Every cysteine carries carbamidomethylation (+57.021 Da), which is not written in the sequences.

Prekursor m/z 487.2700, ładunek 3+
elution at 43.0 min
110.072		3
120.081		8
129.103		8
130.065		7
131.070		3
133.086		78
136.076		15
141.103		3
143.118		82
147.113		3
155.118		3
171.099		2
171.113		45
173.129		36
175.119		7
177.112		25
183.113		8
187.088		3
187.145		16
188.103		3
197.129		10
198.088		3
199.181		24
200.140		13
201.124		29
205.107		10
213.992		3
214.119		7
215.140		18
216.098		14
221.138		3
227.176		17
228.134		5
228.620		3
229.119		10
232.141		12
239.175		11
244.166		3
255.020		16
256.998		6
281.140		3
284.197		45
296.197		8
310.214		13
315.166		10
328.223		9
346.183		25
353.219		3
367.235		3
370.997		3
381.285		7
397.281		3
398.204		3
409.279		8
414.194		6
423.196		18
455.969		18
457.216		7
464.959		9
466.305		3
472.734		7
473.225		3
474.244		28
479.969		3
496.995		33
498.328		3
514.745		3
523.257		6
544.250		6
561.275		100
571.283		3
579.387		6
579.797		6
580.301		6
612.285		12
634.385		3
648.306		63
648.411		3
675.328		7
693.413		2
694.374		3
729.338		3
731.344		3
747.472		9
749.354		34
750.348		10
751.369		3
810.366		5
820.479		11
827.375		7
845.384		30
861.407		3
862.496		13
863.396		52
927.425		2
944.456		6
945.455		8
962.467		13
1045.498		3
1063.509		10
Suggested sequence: GLLLTVNTSSQNGR
Reliability: 0.99
PTMs: none
Monoisotopic mass: 1458.7791 Da
Precursor error: +6.2 ppm
Matched intensity: 65%
Measured neutral mass: 1458.788 Da
Peak identities: a2 143.118, b2 171.113, internal TV-CO 173.129, y1 175.119, internal TV-H2O 183.113, internal LT-CO 187.145, internal NT-CO 188.103, internal LT-H2O 197.129, internal NT-H2O 198.088, internal LL-CO 199.181, internal TV 201.124, internal VN 214.119, internal LT 215.140, internal NT 216.098, internal LL 227.176, y2 232.141, y5^2 281.140, b3 284.197, internal LLT-H2O 310.214, internal TVN 315.166, internal LLT 328.223, y3 346.183, b4 397.281, y8-H2O^2 423.196, y4-NH3 457.216, y9-H2O^2 472.734, y9-NH3^2 473.225, y4 474.244, b5 498.328, y10-H2O^2 523.257, y5-NH3 544.250, y5 561.275, b6-H2O 579.387, y11-H2O^2 579.797, y11-H2O^2 13C 580.301, y6 648.306, y7-H2O 731.344, y7 749.354, y8-H2O 845.384, y8 863.396, y9-H2O 944.456, y9 962.467, y10-H2O 1045.498, y10 1063.509

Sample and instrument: The biological source of the sample is Homo sapiens. The proteins underwent trypsin digestion. These are HCD spectra.